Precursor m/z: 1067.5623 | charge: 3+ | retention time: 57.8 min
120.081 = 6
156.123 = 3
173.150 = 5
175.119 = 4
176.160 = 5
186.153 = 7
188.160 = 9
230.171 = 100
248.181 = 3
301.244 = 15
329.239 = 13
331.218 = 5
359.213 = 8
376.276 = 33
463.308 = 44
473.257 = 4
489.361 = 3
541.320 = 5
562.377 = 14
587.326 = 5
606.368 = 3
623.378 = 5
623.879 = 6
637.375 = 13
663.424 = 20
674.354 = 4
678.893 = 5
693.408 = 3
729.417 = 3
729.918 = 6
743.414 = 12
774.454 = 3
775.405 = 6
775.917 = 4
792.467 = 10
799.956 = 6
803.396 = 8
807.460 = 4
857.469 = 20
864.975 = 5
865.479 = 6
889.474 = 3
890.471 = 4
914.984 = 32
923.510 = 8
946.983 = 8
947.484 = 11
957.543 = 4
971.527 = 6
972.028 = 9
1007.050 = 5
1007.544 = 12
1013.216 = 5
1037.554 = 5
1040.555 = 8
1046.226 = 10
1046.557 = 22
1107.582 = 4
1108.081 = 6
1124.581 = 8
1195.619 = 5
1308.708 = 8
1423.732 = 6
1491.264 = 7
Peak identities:
ion	m/z
whole tag	230.171
a1	331.218
b1	359.213
y1	376.276
y2	463.308
y3	562.377
b2	587.326
b6^2	637.375
y4	663.424
b3	674.354
y5-H2O	774.454
a4	775.405
y5	792.467
b4	803.396
b10^2	889.474
y6	923.510
b11^2	946.983
b11^2 iso1	947.484
y7	1037.554
parent-CH4SO^3	1046.226
parent-CH4SO^3 iso1	1046.557
y8	1124.581
y9	1195.619
y10	1308.708
y11	1423.732
Proposed peptide: (+229.16)-EK(+100.02)SELK(+229.16)M(+15.99)EIDDLASNMETVSK(+229.16)
Certainty: 0.90
Monoisotopic mass: 3199.6448 Da | Precursor mass error: +6.3 ppm | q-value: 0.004 | Species: Mus musculus | Measured neutral mass: 3199.665 Da

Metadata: The sample originates from Mus musculus. The sample: strain: C57BL/6 background; material: tibialis anterior muscle; health: mixed: healthy and Duchenne muscular dystrophy models; multiplexed genotypes: wild type, mdx, mdx52 (3 mice each); fraction: IEF fraction 18. The proteins underwent trypsin digestion. Data were collected with HCD fragmentation on Q Exactive.